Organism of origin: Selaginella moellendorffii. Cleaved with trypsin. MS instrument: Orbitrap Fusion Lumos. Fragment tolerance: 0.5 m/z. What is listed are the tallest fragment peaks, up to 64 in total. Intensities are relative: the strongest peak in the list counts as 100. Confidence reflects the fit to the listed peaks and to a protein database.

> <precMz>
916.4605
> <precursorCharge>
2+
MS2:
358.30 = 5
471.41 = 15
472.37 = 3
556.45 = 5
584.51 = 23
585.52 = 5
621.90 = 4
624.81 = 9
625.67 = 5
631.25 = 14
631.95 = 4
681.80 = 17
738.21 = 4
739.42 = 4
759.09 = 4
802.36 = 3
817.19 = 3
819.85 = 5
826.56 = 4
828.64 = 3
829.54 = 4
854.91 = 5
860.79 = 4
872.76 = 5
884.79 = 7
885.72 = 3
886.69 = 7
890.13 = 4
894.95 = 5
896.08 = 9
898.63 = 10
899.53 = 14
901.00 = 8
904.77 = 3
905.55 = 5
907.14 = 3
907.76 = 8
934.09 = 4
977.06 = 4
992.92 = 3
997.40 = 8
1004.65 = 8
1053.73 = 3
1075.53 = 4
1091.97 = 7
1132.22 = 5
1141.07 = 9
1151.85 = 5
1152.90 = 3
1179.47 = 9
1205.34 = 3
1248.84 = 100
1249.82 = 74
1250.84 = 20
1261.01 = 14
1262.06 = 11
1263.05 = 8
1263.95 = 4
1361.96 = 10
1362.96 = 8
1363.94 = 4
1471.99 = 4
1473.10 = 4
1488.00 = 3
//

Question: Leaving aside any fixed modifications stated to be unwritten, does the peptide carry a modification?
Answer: None.

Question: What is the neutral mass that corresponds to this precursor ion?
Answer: It is 1830.906 Da, since (m/z − 1.00728) × 2 gives that value.

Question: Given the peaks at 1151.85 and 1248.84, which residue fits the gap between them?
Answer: The two peaks differ by 96.99; this matches proline (P), residue mass 97.05.

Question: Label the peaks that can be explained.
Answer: 1004.65 [y9] | 1151.85 [y10] | 1248.84 [y11] | 624.81 [y11++] | 1361.96 [y12] | 681.80 [y12++] | 738.21 [y13++] | 358.30 [b3] | 471.41 [b4] | 584.51 [b5] | 828.64 [b7] | 1471.99 [b13] | 556.45 [a5] | 907.76 [parent-H2O++] | 472.37 [b4 iso1] | 1152.90 [y10 iso1] | 1249.82 [y11 iso1] | 1362.96 [y12 iso1] | 1473.10 [b13 iso1]

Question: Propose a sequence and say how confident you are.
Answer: DLEILPFGDQTEIGER
Estimated confidence: 99%

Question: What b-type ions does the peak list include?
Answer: b3, b4, b5, b7 and b13.

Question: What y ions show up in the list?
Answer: y9, y10, y11, y12 and y13.